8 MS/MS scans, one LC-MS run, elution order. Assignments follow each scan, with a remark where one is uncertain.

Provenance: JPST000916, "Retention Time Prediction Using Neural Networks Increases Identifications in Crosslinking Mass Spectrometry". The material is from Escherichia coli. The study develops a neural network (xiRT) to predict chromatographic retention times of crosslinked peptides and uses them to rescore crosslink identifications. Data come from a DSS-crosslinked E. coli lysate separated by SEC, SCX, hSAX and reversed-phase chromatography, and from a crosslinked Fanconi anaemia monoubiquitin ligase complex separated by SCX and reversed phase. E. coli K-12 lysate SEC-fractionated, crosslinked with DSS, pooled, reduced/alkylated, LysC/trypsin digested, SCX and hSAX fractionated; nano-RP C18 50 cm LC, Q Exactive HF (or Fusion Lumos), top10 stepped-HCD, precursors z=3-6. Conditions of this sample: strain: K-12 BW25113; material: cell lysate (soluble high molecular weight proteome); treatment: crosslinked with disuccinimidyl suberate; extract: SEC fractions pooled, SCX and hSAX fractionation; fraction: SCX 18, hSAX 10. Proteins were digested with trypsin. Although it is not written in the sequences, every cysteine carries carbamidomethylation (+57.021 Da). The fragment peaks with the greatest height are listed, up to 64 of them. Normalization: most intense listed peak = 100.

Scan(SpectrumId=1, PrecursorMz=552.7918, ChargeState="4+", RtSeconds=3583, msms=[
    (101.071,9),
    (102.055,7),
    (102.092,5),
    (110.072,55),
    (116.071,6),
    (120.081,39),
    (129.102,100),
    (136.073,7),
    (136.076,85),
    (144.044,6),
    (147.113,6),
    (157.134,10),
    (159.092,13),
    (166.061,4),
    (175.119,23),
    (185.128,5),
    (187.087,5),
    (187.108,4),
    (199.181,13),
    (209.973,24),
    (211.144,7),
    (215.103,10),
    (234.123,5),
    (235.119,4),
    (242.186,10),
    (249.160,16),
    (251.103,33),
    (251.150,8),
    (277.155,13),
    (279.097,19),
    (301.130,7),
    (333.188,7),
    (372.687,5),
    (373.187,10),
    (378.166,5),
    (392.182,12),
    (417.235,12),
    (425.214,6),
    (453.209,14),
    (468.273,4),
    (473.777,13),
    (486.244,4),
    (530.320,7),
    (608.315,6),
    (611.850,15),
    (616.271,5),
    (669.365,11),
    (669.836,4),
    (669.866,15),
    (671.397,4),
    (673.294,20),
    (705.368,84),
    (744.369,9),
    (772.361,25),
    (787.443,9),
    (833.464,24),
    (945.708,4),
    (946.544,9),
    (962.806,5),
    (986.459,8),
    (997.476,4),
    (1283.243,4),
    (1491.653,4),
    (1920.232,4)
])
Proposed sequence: DSLHYGVVDYLIKPFQASR
Probability correct: 99%
Competing matches: -
Modified residues: none | Molecular formula: C102H154N26O29 | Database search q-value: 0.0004 | From protein: Transcriptional regulatory protein DcuR (dcuR, P0AD02)
Ion assignments: 101.071 -> imm Q | 110.072 -> imm H | 120.081 -> imm F | 136.076 -> imm Y | 175.119 -> y1 | 187.108 -> VD-CO internal | 215.103 -> VD internal | 242.186 -> IK internal | 249.160 -> YL-CO internal | 251.103 -> DY-CO internal | 251.150 -> LH internal | 277.155 -> YL internal | 279.097 -> DY internal | 301.130 -> HY internal | 333.188 -> y3 | 373.187 -> PFQ internal | 378.166 -> VDY internal | 392.182 -> DYL internal | 417.235 -> y7++ | 425.214 -> a4 | 453.209 -> b4 | 473.777 -> y8++ | 530.320 -> y9++ | 608.315 -> y5 | 611.850 -> y10++ | 616.271 -> b5 | 669.365 -> y11++ | 669.866 -> y11++ M+1 | 673.294 -> b6 | 705.368 -> y6 | 744.369 -> a7 | 772.361 -> b7 | 833.464 -> y7 | 946.544 -> y8 | 986.459 -> b9

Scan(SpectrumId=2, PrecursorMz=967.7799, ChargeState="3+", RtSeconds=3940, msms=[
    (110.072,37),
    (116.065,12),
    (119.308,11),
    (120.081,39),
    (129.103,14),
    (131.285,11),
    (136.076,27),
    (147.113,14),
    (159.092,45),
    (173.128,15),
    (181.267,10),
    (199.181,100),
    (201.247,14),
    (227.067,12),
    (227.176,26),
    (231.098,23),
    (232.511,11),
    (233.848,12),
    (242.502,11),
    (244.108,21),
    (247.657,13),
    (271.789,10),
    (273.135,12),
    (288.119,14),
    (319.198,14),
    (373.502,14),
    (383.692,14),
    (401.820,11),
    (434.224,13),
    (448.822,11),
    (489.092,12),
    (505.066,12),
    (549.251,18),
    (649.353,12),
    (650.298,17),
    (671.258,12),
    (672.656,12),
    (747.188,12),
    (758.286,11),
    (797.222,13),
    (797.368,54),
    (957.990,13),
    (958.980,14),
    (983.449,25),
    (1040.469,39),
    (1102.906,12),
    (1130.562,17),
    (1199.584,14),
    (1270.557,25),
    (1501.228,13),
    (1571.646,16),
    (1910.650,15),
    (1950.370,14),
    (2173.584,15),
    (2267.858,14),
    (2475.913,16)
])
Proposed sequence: LIGFYDHNGISIDGETEGWFTDDTAK
Probability correct: 90%
Competing matches: -
Modified residues: none | Molecular formula: C130H185N31O45 | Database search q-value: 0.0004 | From protein: Transketolase 2 (tktB, P33570)
Ion assignments: 110.072 -> imm H | 120.081 -> imm F | 129.103 -> y1-H2O | 136.076 -> imm Y | 147.113 -> y1 | 159.092 -> imm W | 199.181 -> a2 | 227.176 -> b2 | 231.098 -> ET internal | 244.108 -> GW internal | 288.119 -> GET internal | 319.198 -> y3 | 434.224 -> y4 | 549.251 -> y5 | 650.298 -> y6 | 797.368 -> y7 | 983.449 -> y8 | 1040.469 -> y9 | 1130.562 -> b10 | 1199.584 -> b11-H2O | 1270.557 -> y11 | 1571.646 -> y14

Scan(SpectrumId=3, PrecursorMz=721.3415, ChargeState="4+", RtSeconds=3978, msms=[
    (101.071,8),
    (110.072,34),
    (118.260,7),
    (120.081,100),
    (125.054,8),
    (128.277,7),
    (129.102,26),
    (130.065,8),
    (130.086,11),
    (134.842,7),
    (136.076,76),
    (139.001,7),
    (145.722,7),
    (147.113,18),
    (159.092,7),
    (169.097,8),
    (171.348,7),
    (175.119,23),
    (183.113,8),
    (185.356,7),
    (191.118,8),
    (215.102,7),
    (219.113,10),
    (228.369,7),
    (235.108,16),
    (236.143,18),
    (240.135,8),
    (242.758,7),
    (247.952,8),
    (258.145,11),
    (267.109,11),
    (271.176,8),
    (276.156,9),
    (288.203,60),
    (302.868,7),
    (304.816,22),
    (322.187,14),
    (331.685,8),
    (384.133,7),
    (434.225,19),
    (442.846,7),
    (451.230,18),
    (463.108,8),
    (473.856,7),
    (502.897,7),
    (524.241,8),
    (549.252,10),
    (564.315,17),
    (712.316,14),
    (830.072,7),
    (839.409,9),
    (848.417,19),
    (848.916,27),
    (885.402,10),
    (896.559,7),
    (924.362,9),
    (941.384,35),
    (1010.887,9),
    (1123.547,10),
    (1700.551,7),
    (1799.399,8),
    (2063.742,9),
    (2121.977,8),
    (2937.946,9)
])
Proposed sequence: IAHELMADLEKETVDFVDNYDGTEK
Probability correct: 90%
Competing matches: -
Modified residues: none | Molecular formula: C125H192N30O46S | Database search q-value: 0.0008 | From protein: DNA gyrase subunit A (gyrA, P0AES4)
Ion assignments: 110.072 -> imm H | 120.081 -> imm F | 129.102 -> y1-H2O | 130.086 -> y1-NH3 | 136.076 -> imm Y | 147.113 -> y1 | 215.102 -> VD internal | 258.145 -> y2-H2O | 267.109 -> HE internal | 276.156 -> y2 | 322.187 -> b3 | 434.225 -> y4 | 451.230 -> b4 | 549.252 -> y5 | 564.315 -> b5 | 712.316 -> y6 | 839.409 -> b15-H2O++ | 848.417 -> b15++ | 848.916 -> b15++ M+1 | 924.362 -> y8-NH3 | 941.384 -> y8 | 1123.547 -> b10

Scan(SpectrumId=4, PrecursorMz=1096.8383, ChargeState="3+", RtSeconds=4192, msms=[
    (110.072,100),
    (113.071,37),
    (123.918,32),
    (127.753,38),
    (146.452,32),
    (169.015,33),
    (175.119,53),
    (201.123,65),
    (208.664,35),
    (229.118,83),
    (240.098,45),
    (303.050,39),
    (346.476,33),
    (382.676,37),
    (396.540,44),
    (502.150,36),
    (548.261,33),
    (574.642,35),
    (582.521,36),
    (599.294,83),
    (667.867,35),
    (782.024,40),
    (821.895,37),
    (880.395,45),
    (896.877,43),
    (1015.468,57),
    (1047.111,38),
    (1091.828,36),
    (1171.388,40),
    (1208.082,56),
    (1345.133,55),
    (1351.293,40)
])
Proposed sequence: IDEQNM[Oxidation]QGGNSLLLHLDDWEHLDNYFR
Probability correct: 60%
Competing matches: none of these (40%)
Ion assignments: 110.072 -> imm H | 175.119 -> y1 | 201.123 -> a2 | 229.118 -> b2 | 599.294 -> y4 | 880.395 -> y13++ | 1345.133 -> y22++

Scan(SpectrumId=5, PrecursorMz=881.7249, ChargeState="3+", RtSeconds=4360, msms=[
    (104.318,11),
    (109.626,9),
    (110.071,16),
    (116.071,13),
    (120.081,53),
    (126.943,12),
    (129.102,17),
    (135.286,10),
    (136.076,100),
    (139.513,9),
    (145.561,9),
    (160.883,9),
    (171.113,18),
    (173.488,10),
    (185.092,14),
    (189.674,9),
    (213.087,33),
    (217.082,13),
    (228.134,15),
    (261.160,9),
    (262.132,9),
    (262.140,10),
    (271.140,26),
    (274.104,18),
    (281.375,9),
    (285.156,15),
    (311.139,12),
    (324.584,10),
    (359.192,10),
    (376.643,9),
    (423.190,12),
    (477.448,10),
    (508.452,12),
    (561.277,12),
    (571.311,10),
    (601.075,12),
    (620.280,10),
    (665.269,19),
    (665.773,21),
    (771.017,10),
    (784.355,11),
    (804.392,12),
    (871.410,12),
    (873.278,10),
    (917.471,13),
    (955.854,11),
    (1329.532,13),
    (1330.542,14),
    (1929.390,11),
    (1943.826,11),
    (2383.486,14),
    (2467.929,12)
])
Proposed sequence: VGNLFSADLFYSPDGEM[Oxidation]FDVM[Oxidation]EK
Probability correct: 90%
Competing matches: -
Modified residues: oxidation on M17 and oxidation on M21 | Molecular formula: C118H171N25O40S2 | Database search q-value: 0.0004 | From protein: Purine nucleoside phosphorylase DeoD-type (deoD, P0ABP9)
Ion assignments: 120.081 -> imm F | 129.102 -> a2 | 136.076 -> imm Y | 271.140 -> b3 | 274.104 -> SAD internal | 285.156 -> GNL internal | 359.192 -> y3-CH4SO | 423.190 -> y3 | 665.269 -> y11++ | 665.773 -> y11++ M+1 | 784.355 -> y6 | 804.392 -> b8 | 917.471 -> b9 | 1329.532 -> y11 | 1330.542 -> y11 M+1

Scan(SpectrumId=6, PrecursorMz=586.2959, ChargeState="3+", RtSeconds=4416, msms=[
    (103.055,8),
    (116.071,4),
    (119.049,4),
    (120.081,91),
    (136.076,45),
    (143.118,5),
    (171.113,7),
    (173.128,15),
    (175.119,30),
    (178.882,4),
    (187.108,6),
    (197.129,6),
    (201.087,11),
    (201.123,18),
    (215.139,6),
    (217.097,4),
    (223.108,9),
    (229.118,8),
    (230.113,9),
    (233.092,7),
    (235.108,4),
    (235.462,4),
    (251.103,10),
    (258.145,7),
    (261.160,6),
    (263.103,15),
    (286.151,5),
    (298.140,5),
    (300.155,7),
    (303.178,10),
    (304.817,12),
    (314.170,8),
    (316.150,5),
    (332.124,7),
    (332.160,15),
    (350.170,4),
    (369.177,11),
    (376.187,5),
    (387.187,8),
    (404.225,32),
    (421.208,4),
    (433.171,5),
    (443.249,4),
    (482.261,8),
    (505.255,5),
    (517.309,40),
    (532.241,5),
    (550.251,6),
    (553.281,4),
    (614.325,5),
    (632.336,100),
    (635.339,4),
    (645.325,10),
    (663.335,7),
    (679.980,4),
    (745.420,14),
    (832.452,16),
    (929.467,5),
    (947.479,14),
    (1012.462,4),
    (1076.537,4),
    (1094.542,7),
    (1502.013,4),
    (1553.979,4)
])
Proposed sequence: YSVAEIFDSIDLTQR
Probability correct: 99%
Competing matches: -
Modified residues: none | Molecular formula: C78H121N19O27 | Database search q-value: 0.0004 | From protein: Chromosome partition protein MukF (mukF, Q8XDG2)
Ion assignments: 120.081 -> imm F | 136.076 -> imm Y | 143.118 -> VA-CO internal | 171.113 -> VA internal | 173.128 -> SI-CO internal | 175.119 -> y1 | 187.108 -> SV internal | 197.129 -> LT-H2O internal | 201.087 -> AE internal | 201.123 -> SI internal | 215.139 -> LT internal | 223.108 -> a2 | 229.118 -> ID internal | 230.113 -> TQ internal | 233.092 -> b2-H2O | 235.108 -> FD-CO internal | 251.103 -> b2 | 258.145 -> SVA internal | 261.160 -> IF internal | 263.103 -> FD internal | 286.151 -> y2-NH3 | 298.140 -> DSI-H2O internal | 300.155 -> VAE internal | 303.178 -> y2 | 314.170 -> AEI internal | 316.150 -> DSI internal | 332.160 -> b3-H2O | 350.170 -> b3 | 376.187 -> IFD internal | 387.187 -> SVAE internal | 404.225 -> y3 | 421.208 -> b4 | 443.249 -> IDLT internal | 517.309 -> y4 | 532.241 -> b5-H2O | 550.251 -> b5 | 614.325 -> y5-H2O | 632.336 -> y5 | 635.339 -> a6 | 645.325 -> b6-H2O | 663.335 -> b6 | 745.420 -> y6 | 832.452 -> y7 | 929.467 -> y8-H2O | 947.479 -> y8 | 1012.462 -> b9 | 1076.537 -> y9-H2O | 1094.542 -> y9

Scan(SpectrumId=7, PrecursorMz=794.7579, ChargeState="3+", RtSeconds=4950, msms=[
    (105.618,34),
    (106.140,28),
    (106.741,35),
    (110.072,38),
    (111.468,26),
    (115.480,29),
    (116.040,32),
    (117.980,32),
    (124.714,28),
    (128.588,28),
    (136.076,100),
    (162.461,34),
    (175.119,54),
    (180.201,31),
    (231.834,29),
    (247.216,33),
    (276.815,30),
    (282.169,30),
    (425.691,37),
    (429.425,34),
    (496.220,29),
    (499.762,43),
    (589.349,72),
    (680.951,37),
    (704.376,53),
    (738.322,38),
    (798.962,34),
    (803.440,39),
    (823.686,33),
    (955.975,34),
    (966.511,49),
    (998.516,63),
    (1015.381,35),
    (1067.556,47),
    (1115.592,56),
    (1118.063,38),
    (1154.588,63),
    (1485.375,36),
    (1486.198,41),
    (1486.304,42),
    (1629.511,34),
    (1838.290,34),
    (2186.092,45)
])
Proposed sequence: KGETLADTISVISTYVDAIVMR
Probability correct: 90%
Competing matches: -
Modified residues: none | Molecular formula: C104H176N26O35S | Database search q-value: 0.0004 | From protein: Aspartate carbamoyltransferase catalytic subunit (pyrB, P0A788)
Ion assignments: 136.076 -> imm Y | 175.119 -> y1 | 499.762 -> b10-H2O++ | 589.349 -> y5 | 704.376 -> y6 | 803.440 -> y7 | 966.511 -> y8 | 998.516 -> b10-H2O | 1067.556 -> y9 | 1115.592 -> b11 | 1154.588 -> y10

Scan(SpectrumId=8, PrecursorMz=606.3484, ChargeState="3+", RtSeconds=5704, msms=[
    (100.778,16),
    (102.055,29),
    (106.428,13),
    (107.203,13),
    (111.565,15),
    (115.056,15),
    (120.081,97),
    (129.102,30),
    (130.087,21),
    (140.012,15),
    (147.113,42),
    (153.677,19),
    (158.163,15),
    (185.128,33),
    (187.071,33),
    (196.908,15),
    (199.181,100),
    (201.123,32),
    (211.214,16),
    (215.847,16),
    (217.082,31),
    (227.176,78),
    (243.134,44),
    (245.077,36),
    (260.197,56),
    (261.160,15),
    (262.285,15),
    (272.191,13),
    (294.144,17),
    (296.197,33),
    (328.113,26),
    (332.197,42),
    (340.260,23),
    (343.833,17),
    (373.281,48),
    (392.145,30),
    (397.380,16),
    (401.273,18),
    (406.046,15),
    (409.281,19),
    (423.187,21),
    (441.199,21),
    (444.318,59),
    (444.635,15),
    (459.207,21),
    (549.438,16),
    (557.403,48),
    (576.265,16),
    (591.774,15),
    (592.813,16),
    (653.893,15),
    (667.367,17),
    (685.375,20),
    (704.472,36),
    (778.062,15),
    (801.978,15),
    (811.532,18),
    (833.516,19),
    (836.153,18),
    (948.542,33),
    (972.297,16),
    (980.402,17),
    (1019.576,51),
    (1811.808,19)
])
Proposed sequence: LLLEESIADEFLALLK
Probability correct: 99%
Competing matches: -
Modified residues: none | Molecular formula: C85H141N17O26 | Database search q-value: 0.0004 | From protein: NADP/NAD-dependent aldehyde dehydrogenase PuuC (puuC, P23883)
Ion assignments: 102.055 -> imm E | 120.081 -> imm F | 129.102 -> y1-H2O | 130.087 -> y1-NH3 | 147.113 -> y1 | 185.128 -> IA internal | 187.071 -> AD internal | 199.181 -> a2 | 201.123 -> SI internal | 217.082 -> ES internal | 227.176 -> b2 | 243.134 -> LE internal | 245.077 -> DE internal | 260.197 -> y2 | 261.160 -> FL internal | 332.197 -> FLA internal | 340.260 -> b3 | 373.281 -> y3 | 392.145 -> DEF internal | 444.318 -> y4 | 459.207 -> LEES internal | 557.403 -> y5 | 667.367 -> b6-H2O | 685.375 -> b6 | 704.472 -> y6 | 833.516 -> y7 | 948.542 -> y8 | 1019.576 -> y9